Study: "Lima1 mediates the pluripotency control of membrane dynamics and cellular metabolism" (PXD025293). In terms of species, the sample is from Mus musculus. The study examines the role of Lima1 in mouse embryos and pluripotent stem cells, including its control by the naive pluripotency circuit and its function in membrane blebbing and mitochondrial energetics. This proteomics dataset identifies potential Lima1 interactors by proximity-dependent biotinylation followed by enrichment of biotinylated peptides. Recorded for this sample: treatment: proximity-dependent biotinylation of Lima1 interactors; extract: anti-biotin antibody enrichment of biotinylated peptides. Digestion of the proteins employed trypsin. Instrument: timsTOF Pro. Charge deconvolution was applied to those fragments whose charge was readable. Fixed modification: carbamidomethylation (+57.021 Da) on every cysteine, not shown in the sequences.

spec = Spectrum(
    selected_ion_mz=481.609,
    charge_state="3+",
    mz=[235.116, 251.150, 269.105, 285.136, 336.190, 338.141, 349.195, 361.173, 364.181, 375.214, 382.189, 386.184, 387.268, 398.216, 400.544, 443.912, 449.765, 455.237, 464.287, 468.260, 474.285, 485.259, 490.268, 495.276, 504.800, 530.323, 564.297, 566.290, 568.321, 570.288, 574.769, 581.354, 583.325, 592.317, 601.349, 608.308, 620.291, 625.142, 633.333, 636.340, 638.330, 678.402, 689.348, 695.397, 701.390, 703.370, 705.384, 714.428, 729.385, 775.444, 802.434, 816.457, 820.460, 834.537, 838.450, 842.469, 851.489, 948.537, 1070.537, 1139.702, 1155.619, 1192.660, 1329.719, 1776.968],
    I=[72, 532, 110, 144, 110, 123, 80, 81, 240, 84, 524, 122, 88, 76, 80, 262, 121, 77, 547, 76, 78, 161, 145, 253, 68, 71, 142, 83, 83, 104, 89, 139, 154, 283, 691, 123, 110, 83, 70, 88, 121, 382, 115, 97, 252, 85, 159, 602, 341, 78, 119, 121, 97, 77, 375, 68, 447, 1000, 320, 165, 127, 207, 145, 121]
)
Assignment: LHMLPHLHFGLK [secure]
Mods: none | Molecular formula: C69H107N19O13S | Calculated mass: 1441.8016 Da | Protein's organism: Mus musculus | Specificity: one end was not made by the enzyme | Residues whose order the peaks leave open: F9-K12
What each peak is:
464.287: y(4)
601.349: y(5) +H
714.428: y(6) +L
851.489: y(7) +H
948.537: y(8) +P
1192.660: y(10) +ML
1329.719: y(11) +H
443.912: y(11) 3+
251.150: b(2) +LH
382.189: b(3) +M
495.276: b(4) +L
729.385: b(6) +PH
842.469: b(7) +L
490.268: b(8) 2+ +H
364.181: b(3)-H2O
701.390: a(6)
235.116: int. PH
269.105: int. HM
285.136: int. HF
398.216: int. LHF
455.237: int. LHFG
485.259: int. PHLH
689.348: int. PHLHFG